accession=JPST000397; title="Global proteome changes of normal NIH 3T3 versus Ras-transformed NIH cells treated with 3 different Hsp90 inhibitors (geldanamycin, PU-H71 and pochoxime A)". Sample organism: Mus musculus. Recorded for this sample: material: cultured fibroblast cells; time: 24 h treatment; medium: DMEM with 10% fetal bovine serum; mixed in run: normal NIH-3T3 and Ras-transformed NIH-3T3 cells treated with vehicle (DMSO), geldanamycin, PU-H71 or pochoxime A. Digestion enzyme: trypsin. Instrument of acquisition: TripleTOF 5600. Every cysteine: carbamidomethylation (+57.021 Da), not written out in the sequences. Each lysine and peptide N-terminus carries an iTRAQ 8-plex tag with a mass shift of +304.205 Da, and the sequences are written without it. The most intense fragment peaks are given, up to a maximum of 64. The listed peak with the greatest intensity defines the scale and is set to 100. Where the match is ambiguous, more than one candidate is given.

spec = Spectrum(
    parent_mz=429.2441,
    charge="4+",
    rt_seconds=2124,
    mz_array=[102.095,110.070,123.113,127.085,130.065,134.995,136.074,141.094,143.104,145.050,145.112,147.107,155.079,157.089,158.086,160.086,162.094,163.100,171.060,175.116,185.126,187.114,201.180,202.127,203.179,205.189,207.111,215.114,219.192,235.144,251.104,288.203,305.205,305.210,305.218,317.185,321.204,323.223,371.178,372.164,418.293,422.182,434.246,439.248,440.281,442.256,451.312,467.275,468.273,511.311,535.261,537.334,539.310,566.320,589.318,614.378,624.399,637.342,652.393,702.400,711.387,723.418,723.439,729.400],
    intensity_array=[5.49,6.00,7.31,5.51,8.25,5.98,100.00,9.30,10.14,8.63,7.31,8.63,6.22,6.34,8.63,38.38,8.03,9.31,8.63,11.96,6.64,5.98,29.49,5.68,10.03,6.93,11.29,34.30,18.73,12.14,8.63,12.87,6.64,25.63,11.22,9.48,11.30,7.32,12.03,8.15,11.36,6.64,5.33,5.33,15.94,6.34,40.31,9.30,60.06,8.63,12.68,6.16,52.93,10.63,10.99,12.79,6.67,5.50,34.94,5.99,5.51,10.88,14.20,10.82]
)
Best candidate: YALAYVDYK
ID confidence: near certain
Could also be: nothing close
Chemical formula: C68[13C]14H124N16[15N]2O21; Calculated mass: 1712.9599 Da; Precursor error: -7.3 ppm; Backbone bonds with an ion: 6 of 8; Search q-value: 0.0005; Protein match: Mitochondrial import receptor subunit TOM34 (Tomm34, Q9CYG7); Protein positions: 101-109; Species: Mus musculus; Stretches of unproven order: A4-V6
Ion assignments: 451.312 y1 +K | 614.378 y2 +Y | 729.400 y3 +D | 468.273 b1 +Y | 539.310 b2 +A | 652.393 b3 +L | 711.387 y3-H2O | 440.281 a1 | 511.311 a2 | 624.399 a3 | 185.126 internal AL | 136.074 imm Y | 305.210 tag ion